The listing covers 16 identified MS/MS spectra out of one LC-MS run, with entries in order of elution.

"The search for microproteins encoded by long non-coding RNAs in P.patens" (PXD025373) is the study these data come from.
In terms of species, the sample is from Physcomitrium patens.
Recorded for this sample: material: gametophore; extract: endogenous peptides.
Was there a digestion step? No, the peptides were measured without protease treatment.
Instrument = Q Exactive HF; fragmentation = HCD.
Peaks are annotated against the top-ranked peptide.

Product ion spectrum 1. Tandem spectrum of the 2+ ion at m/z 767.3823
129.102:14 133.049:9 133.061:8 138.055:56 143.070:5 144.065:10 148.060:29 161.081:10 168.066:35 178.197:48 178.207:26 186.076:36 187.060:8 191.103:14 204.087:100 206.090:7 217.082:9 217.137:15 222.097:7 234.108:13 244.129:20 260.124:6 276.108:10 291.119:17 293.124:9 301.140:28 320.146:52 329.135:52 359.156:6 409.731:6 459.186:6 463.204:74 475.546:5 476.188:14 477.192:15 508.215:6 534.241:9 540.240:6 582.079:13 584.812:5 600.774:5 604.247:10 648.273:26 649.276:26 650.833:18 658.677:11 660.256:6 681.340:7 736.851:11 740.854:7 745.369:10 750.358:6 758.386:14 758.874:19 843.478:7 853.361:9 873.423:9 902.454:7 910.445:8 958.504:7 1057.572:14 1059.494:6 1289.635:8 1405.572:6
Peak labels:
133.061 → y1 +N
234.108 → y2 +T
477.192 → y4 +QD
1289.635 → y12
843.478 → b8
958.504 → b9 +D
1057.572 → b10 +V
650.833 → b12++ +QD
217.082 → y2-NH3
459.186 → y4-H2O
217.137 → a2
758.386 → precursor-H2O++
758.874 → precursor-NH3++
Proposed sequence: MLGGKKEVDVQDTN
How sure: 90%
Mods: none
Calculated mass: 1532.7505 Da
Bonds covered: 6 of 13

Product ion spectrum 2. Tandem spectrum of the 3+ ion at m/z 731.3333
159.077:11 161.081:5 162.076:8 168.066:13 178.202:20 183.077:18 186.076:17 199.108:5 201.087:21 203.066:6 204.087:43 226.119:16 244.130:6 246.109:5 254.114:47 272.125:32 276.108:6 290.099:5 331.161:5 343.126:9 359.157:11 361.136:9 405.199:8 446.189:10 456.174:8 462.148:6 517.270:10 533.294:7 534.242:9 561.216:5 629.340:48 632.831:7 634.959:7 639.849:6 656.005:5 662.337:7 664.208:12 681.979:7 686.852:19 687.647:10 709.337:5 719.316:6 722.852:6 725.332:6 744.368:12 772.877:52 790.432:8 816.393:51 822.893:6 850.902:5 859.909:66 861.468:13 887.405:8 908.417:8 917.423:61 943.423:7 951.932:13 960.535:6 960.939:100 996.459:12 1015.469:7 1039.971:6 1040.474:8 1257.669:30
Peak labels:
244.130 → y2 +PQ
359.157 → y3 +D
561.216 → y5 +SD
725.332 → y14++
960.939 → y19++
772.877 → b15++
816.393 → b16++ +S
859.909 → b17++ +S
917.423 → b18++ +D
226.119 → y2-H2O
456.174 → y4-H2O
951.932 → y19-H2O++
850.902 → b17-H2O++
908.417 → b18-H2O++
290.099 → int. SSD
Proposed sequence: RDSPASETCGRIVATSSDDPQ
How sure: 90%
Mods: none
Calculated mass: 2190.9811 Da
Bonds covered: 7 of 20
Species: Physcomitrium patens

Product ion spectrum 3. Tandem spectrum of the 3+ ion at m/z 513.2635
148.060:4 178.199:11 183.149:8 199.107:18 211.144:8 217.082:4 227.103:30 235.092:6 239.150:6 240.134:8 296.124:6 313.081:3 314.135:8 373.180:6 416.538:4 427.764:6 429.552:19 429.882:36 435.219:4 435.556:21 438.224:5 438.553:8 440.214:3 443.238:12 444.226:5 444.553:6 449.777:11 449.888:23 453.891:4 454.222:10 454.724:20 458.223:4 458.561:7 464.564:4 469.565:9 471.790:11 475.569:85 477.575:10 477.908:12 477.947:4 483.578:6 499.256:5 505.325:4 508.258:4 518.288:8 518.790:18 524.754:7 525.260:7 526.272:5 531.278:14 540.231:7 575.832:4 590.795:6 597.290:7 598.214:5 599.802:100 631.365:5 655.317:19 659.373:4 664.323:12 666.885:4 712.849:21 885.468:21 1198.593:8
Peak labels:
148.060 → y1 +E
235.092 → y2 +S
531.278 → y5 +PKA
659.373 → y6 +K
885.468 → y8 +PE
443.238 → y8++
1198.593 → y11 +PSE
599.802 → y11++
664.323 → y12++ +E
712.849 → y13++ +P
475.569 → y13+++
211.144 → b2 +LP
217.082 → y2-H2O
590.795 → y11-H2O++
655.317 → y12-H2O++
183.149 → a2
296.124 → int. EPS-H2O
314.135 → int. EPS
540.231 → int. PEPSE
Proposed sequence: LPEPSEPEKPKASE
How sure: 99%
Mods: none
Calculated mass: 1536.7672 Da
Bonds covered: 8 of 13
Species: Physcomitrium patens

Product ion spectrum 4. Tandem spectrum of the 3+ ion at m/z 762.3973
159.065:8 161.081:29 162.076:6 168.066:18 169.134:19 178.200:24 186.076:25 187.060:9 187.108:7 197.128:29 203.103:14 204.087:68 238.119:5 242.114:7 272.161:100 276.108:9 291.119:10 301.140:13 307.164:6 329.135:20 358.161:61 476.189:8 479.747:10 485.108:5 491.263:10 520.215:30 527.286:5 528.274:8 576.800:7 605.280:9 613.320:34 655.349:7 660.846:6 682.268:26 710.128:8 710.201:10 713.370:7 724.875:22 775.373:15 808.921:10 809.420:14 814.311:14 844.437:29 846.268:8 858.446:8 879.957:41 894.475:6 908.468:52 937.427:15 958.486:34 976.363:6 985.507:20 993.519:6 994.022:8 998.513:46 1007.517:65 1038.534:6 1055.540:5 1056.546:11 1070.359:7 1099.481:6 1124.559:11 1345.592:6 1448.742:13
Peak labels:
272.161 → y3 +PVG
527.286 → y6 +GPT
958.486 → b9
479.747 → b9++
1055.540 → b10 +P
528.274 → b10++
576.800 → b11++ +P
660.846 → b13++ +PA
1448.742 → b14 +Q
724.875 → b14++
808.921 → b16++ +PA
844.437 → b17++ +A
879.957 → b18++ +A
908.468 → b19++ +G
1007.517 → b21++ +PT
998.513 → b21-H2O++
491.263 → int. PPPAQ
809.420 → b16++ isotope
Proposed sequence: GHKHQTTPAPPPAQPAAAGPTPVG
How sure: 90%
Mods: none
Calculated mass: 2284.1713 Da
Bonds covered: 10 of 23
Species: Physcomitrium patens

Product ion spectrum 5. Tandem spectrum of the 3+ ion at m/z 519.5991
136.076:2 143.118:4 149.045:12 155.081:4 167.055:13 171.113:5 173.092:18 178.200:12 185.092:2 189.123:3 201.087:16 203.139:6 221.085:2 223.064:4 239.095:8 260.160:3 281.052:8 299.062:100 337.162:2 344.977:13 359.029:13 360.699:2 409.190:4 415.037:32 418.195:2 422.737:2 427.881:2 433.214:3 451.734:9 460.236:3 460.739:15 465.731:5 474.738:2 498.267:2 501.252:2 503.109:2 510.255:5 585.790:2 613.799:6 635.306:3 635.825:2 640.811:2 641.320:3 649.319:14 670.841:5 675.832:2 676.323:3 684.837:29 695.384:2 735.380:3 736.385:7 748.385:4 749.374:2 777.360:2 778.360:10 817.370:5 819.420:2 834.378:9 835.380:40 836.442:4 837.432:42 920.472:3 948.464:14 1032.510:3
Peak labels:
189.123 → y2 +LG
260.160 → y3 +A
695.384 → y8
735.380 → y15++
185.092 → b2 +SP
498.267 → b5 +NKA
1032.510 → b10
613.799 → b12++ +HG
649.319 → b13++ +A
684.837 → b14++ +A
171.113 → y2-H2O
640.811 → b13-NH3++
675.832 → b14-H2O++
676.323 → b14-NH3++
136.076 → imm. Y
Proposed sequence: SPNKANSYAVHGAALG
How sure: 90%
Mods: none
Calculated mass: 1555.7743 Da
Bonds covered: 8 of 15

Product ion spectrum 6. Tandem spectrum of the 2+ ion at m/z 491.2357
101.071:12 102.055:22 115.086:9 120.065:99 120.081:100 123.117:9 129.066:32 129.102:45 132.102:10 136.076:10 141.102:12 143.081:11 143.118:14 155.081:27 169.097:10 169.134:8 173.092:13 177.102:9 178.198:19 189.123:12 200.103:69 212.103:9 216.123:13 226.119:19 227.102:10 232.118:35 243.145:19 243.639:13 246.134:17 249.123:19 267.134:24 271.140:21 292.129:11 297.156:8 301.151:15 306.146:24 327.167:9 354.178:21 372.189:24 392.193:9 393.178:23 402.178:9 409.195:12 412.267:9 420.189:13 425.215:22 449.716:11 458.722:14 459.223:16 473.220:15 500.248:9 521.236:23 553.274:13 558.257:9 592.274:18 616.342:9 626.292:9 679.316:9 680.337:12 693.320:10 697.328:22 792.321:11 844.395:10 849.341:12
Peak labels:
120.065 → y1 +T
267.134 → y2 +F
129.066 → b2 +GA
200.103 → b3 +A
271.140 → b4 +A
372.189 → b5 +T
500.248 → b7 +AG
102.055 → y1-H2O
249.123 → y2-H2O
306.146 → y3-H2O
393.178 → y4-H2O
521.236 → y6-H2O
592.274 → y7-H2O
693.320 → y8-H2O
354.178 → b5-H2O
425.215 → b6-H2O
553.274 → b8-H2O
697.328 → b10-H2O
844.395 → b11-H2O
101.071 → a2
243.145 → a4
115.086 → int. AA-CO
143.081 → int. AA
155.081 → int. AT-H2O
173.092 → int. AT
292.129 → int. SGF
301.151 → int. ATAG
120.081 → imm. F
Proposed sequence: GAAATAGASGFT
How sure: 99%
Mods: none
Calculated mass: 980.4563 Da
Bonds covered: 7 of 11
Species: Physcomitrium patens

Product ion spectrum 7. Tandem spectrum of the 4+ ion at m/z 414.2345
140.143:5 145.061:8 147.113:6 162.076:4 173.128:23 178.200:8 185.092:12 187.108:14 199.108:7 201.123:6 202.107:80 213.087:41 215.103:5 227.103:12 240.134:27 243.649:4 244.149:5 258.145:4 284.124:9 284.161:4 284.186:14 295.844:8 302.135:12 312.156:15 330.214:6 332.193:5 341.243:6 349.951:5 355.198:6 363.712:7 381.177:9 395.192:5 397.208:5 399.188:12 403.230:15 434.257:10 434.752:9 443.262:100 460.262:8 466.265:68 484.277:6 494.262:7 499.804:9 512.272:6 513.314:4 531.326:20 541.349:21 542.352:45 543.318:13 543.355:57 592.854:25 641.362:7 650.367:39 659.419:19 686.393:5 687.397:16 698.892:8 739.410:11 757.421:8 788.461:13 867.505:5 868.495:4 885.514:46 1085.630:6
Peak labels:
147.113 → y1 +K
332.193 → y3 +GQ
403.230 → y4 +A
531.326 → y5 +K
659.419 → y6 +K
330.214 → y6++
788.461 → y7 +E
885.514 → y8 +P
443.262 → y8++
295.844 → y8+++
499.804 → y9++ +L
1085.630 → y10 +S
543.318 → y10++
592.854 → y11++ +V
650.367 → y12++ +D
698.892 → y13++ +P
466.265 → y13+++
349.951 → y13++++
145.061 → b2 +GS
258.145 → b3 +L
355.198 → b4 +P
867.505 → y8-H2O
868.495 → y8-NH3
434.257 → y8-H2O++
434.752 → y8-NH3++
641.362 → y12-H2O++
240.134 → b3-H2O
173.128 → int. SL-CO
185.092 → int. PD-CO
187.108 → int. VS
199.108 → int. PE-CO
201.123 → int. SL
213.087 → int. PD
215.103 → int. DV
227.103 → int. PE
284.124 → int. DVS-H2O
302.135 → int. DVS
312.156 → int. PDV
399.188 → int. PDVS
512.272 → int. PDVSL
Proposed sequence: GSLPDVSLPEKKAGQK
How sure: 99%
Mods: none
Calculated mass: 1652.9097 Da
Bonds covered: 13 of 15
Species: Physcomitrium patens

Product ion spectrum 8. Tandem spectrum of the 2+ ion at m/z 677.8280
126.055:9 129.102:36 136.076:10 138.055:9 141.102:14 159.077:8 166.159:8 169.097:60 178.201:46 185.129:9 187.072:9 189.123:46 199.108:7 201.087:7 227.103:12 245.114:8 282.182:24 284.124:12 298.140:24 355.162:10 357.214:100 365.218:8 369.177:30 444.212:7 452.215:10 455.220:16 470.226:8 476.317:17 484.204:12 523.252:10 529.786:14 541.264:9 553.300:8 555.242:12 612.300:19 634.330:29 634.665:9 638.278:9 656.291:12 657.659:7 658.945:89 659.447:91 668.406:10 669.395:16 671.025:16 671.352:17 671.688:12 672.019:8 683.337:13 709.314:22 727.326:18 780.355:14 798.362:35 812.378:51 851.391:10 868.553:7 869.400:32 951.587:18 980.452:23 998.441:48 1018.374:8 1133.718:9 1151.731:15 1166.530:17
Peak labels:
189.123 → y2 +LG
357.214 → y4 +PA
187.072 → b2 +DA
284.124 → b3 +P
355.162 → b4 +A
484.204 → b5 +E
555.242 → b6 +A
656.291 → b7 +T
727.326 → b8 +A
798.362 → b9 +A
869.400 → b10 +A
998.441 → b11 +E
1166.530 → b13 +PA
638.278 → b7-H2O
709.314 → b8-H2O
780.355 → b9-H2O
851.391 → b10-H2O
159.077 → a2
282.182 → int. PAL
298.140 → int. PAE
369.177 → int. APAE
470.226 → int. PAEAT
541.264 → int. PAEATA
Proposed sequence: DAPAEATAAAEPALG
How sure: 99%
Mods: none
Calculated mass: 1353.6412 Da
Bonds covered: 11 of 14
Species: Physcomitrium patens

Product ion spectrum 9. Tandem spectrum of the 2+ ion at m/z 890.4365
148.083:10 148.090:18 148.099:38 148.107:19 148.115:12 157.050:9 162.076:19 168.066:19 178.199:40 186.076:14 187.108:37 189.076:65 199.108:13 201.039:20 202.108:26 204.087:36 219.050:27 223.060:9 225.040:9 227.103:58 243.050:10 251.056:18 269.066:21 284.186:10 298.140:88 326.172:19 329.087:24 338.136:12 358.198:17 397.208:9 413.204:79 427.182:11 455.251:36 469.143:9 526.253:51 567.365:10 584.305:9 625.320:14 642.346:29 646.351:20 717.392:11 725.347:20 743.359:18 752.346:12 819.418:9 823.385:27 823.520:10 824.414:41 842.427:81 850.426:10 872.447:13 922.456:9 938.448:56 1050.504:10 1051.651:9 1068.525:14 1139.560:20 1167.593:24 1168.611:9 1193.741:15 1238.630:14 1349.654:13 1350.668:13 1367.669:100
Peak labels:
187.108 → y2 +AP
413.204 → y4 +PE
938.448 → y9
743.359 → b7
842.427 → b8 +V
1068.525 → b10 +PE
1167.593 → b11 +V
584.305 → b11++
1238.630 → b12 +A
1367.669 → b13 +E
298.140 → y3-H2O
823.385 → y8-H2O
725.347 → b7-H2O
824.414 → b8-H2O
922.456 → b9-NH3
1050.504 → b10-H2O
526.253 → b10-NH3++
1349.654 → b13-H2O
199.108 → int. PE-CO
227.103 → int. PE
326.172 → int. VPE
397.208 → int. PEVA
427.182 → int. AEPE
1350.668 → b13-H2O isotope
Proposed sequence: EAKEADVVPEVAEPEAP
How sure: 90%
Mods: none
Calculated mass: 1778.8574 Da
Bonds covered: 7 of 16
Species: Physcomitrium patens

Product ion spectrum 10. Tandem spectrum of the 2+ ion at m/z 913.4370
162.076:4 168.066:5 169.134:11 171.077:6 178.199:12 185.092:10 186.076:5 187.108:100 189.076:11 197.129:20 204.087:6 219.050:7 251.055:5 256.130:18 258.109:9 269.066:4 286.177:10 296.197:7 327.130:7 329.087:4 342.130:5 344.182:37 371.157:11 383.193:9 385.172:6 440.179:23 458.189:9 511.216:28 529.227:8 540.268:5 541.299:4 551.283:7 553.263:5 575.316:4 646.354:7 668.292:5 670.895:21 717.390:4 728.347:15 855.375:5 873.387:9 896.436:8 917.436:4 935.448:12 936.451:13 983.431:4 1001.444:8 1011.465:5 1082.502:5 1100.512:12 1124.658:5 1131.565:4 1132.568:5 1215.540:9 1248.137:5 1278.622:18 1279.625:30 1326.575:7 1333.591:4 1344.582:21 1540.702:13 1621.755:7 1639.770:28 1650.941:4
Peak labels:
187.108 → y2 +PA
286.177 → y3 +V
873.387 → b7
1001.444 → b8 +Q
1100.512 → b9 +V
1215.540 → b10 +D
1344.582 → b11 +E
1540.702 → b13 +PV
1639.770 → b14 +V
855.375 → b7-H2O
983.431 → b8-H2O
1082.502 → b9-H2O
1326.575 → b11-H2O
1621.755 → b14-H2O
296.197 → int. PVV
342.130 → int. DEP
Proposed sequence: EEKDEEIQVDEPVVPA
How sure: 90%
Mods: none
Calculated mass: 1824.8629 Da
Bonds covered: 7 of 15
Species: Physcomitrium patens

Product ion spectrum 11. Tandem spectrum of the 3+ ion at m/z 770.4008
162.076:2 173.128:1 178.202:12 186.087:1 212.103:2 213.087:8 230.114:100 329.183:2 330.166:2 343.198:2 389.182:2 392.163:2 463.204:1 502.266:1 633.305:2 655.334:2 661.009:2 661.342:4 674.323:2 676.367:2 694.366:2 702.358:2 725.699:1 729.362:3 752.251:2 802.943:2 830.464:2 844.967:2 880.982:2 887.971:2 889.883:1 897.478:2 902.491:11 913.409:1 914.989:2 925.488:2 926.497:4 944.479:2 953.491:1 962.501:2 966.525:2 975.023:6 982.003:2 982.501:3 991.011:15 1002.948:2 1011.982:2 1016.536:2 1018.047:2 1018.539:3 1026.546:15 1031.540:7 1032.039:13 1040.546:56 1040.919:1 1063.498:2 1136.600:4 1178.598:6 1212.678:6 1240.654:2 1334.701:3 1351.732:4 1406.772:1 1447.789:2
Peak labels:
230.114 → y2 +PN
329.183 → y3 +V
694.366 → y19+++
392.163 → b3 +MPY
633.305 → b5 +QL
902.491 → b7 +LR
1136.600 → b9 +PH
1351.732 → b11 +SK
676.367 → b11++
802.943 → b14++ +PGV
962.501 → b17++ +TSM
991.011 → b18++ +G
1040.546 → b19++ +V
212.103 → y2-H2O
213.087 → y2-NH3
729.362 → b6-NH3
1334.701 → b11-NH3
887.971 → b16-H2O++
953.491 → b17-H2O++
982.003 → b18-H2O++
1031.540 → b19-H2O++
1032.039 → b19-NH3++
389.182 → int. PYQ
502.266 → int. PYQL
982.501 → b18-H2O++ isotope
Proposed sequence: MPYQLLRPHSKPGVTSMGVPN
How sure: 90%
Mods: none
Calculated mass: 2308.1820 Da
Bonds covered: 10 of 20

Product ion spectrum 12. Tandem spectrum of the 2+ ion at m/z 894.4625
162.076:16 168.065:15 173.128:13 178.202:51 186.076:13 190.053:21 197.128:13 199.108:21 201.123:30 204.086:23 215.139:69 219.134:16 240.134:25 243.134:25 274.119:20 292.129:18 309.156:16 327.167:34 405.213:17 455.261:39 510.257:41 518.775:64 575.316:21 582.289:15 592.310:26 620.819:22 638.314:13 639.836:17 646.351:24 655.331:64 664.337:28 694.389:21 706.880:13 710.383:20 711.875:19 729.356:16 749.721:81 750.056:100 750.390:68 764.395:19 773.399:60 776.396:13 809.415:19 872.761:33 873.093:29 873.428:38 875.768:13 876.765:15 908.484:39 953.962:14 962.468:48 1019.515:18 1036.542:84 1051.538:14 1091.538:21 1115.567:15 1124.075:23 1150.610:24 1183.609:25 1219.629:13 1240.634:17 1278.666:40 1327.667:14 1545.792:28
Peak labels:
219.134 → y2 +LS
510.257 → y5 +FGS
638.314 → y6 +Q
1091.538 → y11
1219.629 → y12 +K
1545.792 → y15 +PTQ
773.399 → y15++
243.134 → b2 +EI
1051.538 → b10
1150.610 → b11 +V
1278.666 → b12 +Q
639.836 → b12++
201.123 → y2-H2O
764.395 → y15-H2O++
776.396 → b15-H2O++
215.139 → a2
240.134 → int. PAA
274.119 → int. FGS-H2O
292.129 → int. FGS
309.156 → int. PTQ-H2O
327.167 → int. PTQ
405.213 → int. FGSL
455.261 → int. PTQK
582.289 → int. PAADVQ
Proposed sequence: EIPTQKPAADVQFGSLS
How sure: 90%
Mods: none
Calculated mass: 1786.9101 Da
Bonds covered: 7 of 16
Species: Physcomitrium patens

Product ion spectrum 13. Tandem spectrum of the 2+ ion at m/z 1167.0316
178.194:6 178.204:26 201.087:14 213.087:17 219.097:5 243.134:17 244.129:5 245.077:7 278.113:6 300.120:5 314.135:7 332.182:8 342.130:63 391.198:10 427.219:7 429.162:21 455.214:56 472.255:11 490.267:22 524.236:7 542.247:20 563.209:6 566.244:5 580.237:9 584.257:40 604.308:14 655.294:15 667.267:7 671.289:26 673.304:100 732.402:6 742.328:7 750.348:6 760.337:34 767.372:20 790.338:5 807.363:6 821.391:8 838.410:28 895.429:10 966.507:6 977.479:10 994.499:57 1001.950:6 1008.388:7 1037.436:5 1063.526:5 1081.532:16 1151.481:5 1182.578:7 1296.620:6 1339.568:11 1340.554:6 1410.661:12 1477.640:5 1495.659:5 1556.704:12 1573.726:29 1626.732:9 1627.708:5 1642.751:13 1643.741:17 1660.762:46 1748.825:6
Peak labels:
219.097 → y2 +EA
332.182 → y3 +L
673.304 → y6 +PDE
760.337 → y7 +S
1037.436 → y9 +NY
1151.481 → y10 +N
1339.568 → y12 +ST
1495.659 → y14 +GV
391.198 → b3 +FDK
490.267 → b4 +V
604.308 → b5 +N
767.372 → b6 +Y
838.410 → b7 +A
895.429 → b8 +G
994.499 → b9 +V
1081.532 → b10 +S
1182.578 → b11 +T
1296.620 → b12 +N
1410.661 → b13 +N
1573.726 → b14 +Y
1660.762 → b15 +S
201.087 → y2-H2O
655.294 → y6-H2O
742.328 → y7-H2O
1477.640 → y14-H2O
472.255 → b4-H2O
750.348 → b6-NH3
821.391 → b7-NH3
977.479 → b9-NH3
1063.526 → b10-H2O
1556.704 → b14-NH3
1642.751 → b15-H2O
1643.741 → b15-NH3
966.507 → a9
213.087 → int. PD
243.134 → int. EL
244.129 → int. DK
245.077 → int. DE
278.113 → int. NY
300.120 → int. SPD
342.130 → int. PDE
429.162 → int. SPDE
455.214 → int. PDEL
584.257 → int. PDELE
Proposed sequence: FDKVNYAGVSTNNYSPDELEA
How sure: 99%
Mods: none
Calculated mass: 2332.0495 Da
Bonds covered: 15 of 20

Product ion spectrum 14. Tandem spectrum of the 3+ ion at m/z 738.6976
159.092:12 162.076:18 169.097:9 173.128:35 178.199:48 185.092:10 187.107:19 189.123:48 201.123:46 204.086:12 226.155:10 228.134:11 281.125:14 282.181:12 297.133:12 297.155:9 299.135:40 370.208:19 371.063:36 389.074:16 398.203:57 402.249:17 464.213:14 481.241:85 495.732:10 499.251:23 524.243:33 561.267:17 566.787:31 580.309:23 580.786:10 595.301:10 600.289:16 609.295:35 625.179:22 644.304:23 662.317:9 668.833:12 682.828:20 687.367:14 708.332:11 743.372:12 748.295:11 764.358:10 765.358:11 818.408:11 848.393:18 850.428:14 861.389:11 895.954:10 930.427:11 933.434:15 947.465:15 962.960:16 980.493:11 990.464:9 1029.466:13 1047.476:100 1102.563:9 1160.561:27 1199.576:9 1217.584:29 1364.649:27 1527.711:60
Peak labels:
189.123 → y2 +VA
687.367 → y7
850.428 → y8 +Y
201.123 → b2 +VT
818.408 → b8
933.434 → b9 +D
990.464 → b10 +G
495.732 → b10++
1047.476 → b11 +G
524.243 → b11++
1160.561 → b12 +L
580.786 → b12++
1217.584 → b13 +G
609.295 → b13++
1364.649 → b14 +F
682.828 → b14++
1527.711 → b15 +Y
764.358 → b15++
962.960 → b19++
282.181 → b3-H2O
1029.466 → b11-H2O
1199.576 → b13-H2O
600.289 → b13-H2O++
173.128 → a2
185.092 → int. PS
228.134 → int. GGL
281.125 → int. PSN-H2O
299.135 → int. PSN
398.203 → int. PSNV
481.241 → int. LGFY
499.251 → int. PSNVT
Proposed sequence: VTVKM[Oxidation]GADDGGLGFYPSNVTVA
How sure: 99%
Mods: oxidation on M5
Calculated mass: 2213.0674 Da
Bonds covered: 11 of 21
Species: Physcomitrium patens

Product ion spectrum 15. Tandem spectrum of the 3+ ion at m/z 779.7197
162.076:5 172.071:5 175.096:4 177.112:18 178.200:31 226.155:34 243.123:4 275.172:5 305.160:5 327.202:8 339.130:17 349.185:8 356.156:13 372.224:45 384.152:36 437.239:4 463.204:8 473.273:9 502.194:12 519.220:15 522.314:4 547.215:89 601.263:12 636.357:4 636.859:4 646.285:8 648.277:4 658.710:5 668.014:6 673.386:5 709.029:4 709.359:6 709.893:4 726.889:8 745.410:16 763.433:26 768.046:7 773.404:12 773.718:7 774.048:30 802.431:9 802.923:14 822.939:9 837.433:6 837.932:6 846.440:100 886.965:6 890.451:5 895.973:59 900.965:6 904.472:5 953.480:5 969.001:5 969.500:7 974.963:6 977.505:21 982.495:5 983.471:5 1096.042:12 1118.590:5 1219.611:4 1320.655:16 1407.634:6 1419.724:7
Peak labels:
275.172 → y2 +KQ
372.224 → y3 +P
473.273 → y4 +T
673.386 → y6 +TV
802.431 → y7 +E
636.357 → y11++
709.893 → y12++ +F
745.410 → y13++ +A
802.923 → y14++ +D
846.440 → y15++ +S
895.973 → y16++ +V
977.505 → y17++ +Y
709.029 → y19+++ +GN
384.152 → b4
547.215 → b5 +Y
646.285 → b6 +V
1407.634 → b13
983.471 → b18++
1096.042 → b20++ +PK
837.433 → y15-H2O++
837.932 → y15-NH3++
886.965 → y16-H2O++
969.001 → y17-NH3++
974.963 → b18-NH3++
356.156 → a4
519.220 → a5
773.718 → precursor-H2O+++
774.048 → precursor-NH3+++
172.071 → int. GN
226.155 → int. PK
327.202 → int. TPK
636.859 → y11++ isotope
709.359 → y19+++ isotope
969.500 → y17-NH3++ isotope
Proposed sequence: [Gln->pyro-Glu]-QTGNYVSDAFNRAKETVTPKQ
How sure: 99%
Mods: cyclisation to pyroglutamate on the N-terminus
Calculated mass: 2336.1397 Da
Bonds covered: 15 of 20
Species: Physcomitrium patens

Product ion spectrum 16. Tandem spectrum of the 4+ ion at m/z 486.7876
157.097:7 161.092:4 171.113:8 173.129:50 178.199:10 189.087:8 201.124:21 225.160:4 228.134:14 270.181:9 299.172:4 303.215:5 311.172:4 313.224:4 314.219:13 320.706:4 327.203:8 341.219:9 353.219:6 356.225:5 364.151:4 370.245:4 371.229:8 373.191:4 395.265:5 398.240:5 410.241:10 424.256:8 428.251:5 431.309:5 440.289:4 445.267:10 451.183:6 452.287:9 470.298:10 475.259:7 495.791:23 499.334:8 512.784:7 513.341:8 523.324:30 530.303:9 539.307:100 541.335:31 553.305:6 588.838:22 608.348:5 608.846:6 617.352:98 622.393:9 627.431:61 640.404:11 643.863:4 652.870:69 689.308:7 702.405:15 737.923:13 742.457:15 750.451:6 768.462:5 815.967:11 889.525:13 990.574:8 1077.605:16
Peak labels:
303.215 → y2 +RK
431.309 → y3 +K
627.431 → y5 +PV
314.219 → y5++
742.457 → y6 +D
889.525 → y7 +F
445.267 → y7++
990.574 → y8 +T
495.791 → y8++
1077.605 → y9 +S
539.307 → y9++
588.838 → y10++ +V
617.352 → y11++ +G
652.870 → y12++ +A
702.405 → y13++ +V
737.923 → y14++ +A
815.967 → y16++ +GV
201.124 → b2 +TV
371.229 → b4 +IG
470.298 → b5 +V
541.335 → b6 +A
640.404 → b7 +V
768.462 → b9 +AG
530.303 → y9-H2O++
608.348 → y11-H2O++
643.863 → y12-H2O++
353.219 → b4-H2O
452.287 → b5-H2O
523.324 → b6-H2O
622.393 → b7-H2O
750.451 → b9-H2O
173.129 → a2
513.341 → a6
157.097 → int. GV
161.092 → int. ST-CO
171.113 → int. IG
189.087 → int. ST
228.134 → int. GVA
270.181 → int. VIG
299.172 → int. AVAG
327.203 → int. GVAV
341.219 → int. IGVA
364.151 → int. TFD
451.183 → int. STFD
608.846 → y11-H2O++ isotope
Proposed sequence: TVIGVAVAGVSTFDPVKRK
How sure: 99%
Mods: none
Calculated mass: 1943.1204 Da
Bonds covered: 15 of 18